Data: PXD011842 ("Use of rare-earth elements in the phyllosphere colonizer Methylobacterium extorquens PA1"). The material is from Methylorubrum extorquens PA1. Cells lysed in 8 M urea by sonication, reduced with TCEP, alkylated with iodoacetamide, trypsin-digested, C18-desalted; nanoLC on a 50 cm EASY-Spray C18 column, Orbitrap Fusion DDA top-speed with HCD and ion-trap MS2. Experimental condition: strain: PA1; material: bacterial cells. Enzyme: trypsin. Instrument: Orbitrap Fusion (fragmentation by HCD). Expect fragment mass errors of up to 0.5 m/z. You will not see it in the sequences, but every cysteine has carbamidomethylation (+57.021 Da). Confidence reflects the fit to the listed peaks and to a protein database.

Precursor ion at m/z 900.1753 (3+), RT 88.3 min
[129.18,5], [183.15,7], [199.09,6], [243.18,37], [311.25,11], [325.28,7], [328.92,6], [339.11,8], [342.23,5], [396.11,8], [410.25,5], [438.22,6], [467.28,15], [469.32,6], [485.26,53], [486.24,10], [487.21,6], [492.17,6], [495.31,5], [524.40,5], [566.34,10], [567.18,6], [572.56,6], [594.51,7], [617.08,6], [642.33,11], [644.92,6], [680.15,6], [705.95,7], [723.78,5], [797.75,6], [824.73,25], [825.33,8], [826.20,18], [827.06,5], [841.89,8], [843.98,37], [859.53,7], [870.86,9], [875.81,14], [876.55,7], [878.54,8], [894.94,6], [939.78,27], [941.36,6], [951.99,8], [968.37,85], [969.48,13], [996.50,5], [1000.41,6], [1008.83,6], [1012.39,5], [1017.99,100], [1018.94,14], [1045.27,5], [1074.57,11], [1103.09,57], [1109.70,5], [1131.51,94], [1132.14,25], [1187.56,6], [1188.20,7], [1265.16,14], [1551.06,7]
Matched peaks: {"y4": 485.26, "y4^2": 243.18, "y17^2": 797.75, "y18^2 +G": 826.20, "y19^2 +V": 875.81, "y21^2 +GA": 939.78, "y22^2 +G": 968.37, "y23^2 +V": 1017.99, "y24^2 +I": 1074.57, "y25^2 +G": 1103.09, "y26^2 +G": 1131.51, "y27^2 +I": 1187.56, "y28^3 +P": 824.73, "y29^2 +G": 1265.16, "b4": 325.28, "b5 +I": 438.22, "b6 +G": 495.31, "b11": 878.54, "a5": 410.25, "a7": 524.40, "y4-18 or a6": 467.28, "y4 13C": 486.24}
Interpretation: VAGPIGGIVGGAVGGAVGGVNGVLGIDPGRR
How sure: 0.90
Runners-up: none close
PTMs: none | Elemental formula: C117H200N38O35 | Calculated monoisotopic mass: 2697.5038 Da | Precursor mass error: +0.1 ppm | Intensity explained: 64% | Cleavages seen: 14 of 30 | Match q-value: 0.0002 | From protein: Uncharacterized protein (BK022_14800, A0A1S1P2Z8) | Neutral mass: 2697.504 Da | Order not fixed by the main ion series: V1-A2, G15-D27, P28-R31